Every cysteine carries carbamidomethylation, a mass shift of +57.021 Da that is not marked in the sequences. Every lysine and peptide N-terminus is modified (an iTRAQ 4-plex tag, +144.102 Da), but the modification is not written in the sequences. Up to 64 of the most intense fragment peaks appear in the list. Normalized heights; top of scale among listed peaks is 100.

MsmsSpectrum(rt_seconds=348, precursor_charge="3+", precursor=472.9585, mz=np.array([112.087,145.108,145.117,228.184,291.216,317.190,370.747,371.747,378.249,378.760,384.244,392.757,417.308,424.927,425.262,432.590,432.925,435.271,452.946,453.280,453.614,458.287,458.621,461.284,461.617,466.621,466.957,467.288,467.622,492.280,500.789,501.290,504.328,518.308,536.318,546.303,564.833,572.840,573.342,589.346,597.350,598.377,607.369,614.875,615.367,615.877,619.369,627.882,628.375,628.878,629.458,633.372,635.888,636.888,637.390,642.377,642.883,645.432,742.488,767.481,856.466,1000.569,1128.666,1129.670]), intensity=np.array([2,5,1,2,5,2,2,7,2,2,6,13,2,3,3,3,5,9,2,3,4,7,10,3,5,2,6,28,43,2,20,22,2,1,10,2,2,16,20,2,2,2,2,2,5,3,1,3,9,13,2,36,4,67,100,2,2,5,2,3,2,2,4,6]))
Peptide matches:
1) KGPGRPTGSK [99%]
Modified residues: only the fixed ones | Precursor error: -2.6 ppm | Precursor neutral mass: 1415.854 Da
Annotation: [(291.22, "y1"), (378.25, "y2"), (435.27, "y3"), (536.32, "y4"), (633.37, "y5"), (317.19, "y5 2+"), (1000.57, "y9"), (500.79, "y9 2+"), (417.31, "b1"), (392.76, "b5 2+"), (518.31, "y4-H2O"), (615.37, "y5-H2O"), (492.28, "y9-NH3 2+"), (767.48, "b5-NH3"), (384.24, "b5-NH3 2+"), (466.96, "precursor-H2O 3+"), (467.29, "precursor-NH3 3+"), (112.09, "Imm-R-NH3"), (467.62, "precursor-NH3 3+ M+1"), (501.29, "y9 2+ M+1")]

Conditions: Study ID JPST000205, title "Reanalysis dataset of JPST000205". The sample was obtained from Homo sapiens. Recorded for this sample: strain: HCT116; material: cells; health: colorectal cancer; itraq mix: metastatic clone (116, 117) vs non-metastatic parent clone (114, 115). Enzyme used for proteolysis: trypsin. Mass spectrometer: LTQ Orbitrap Velos.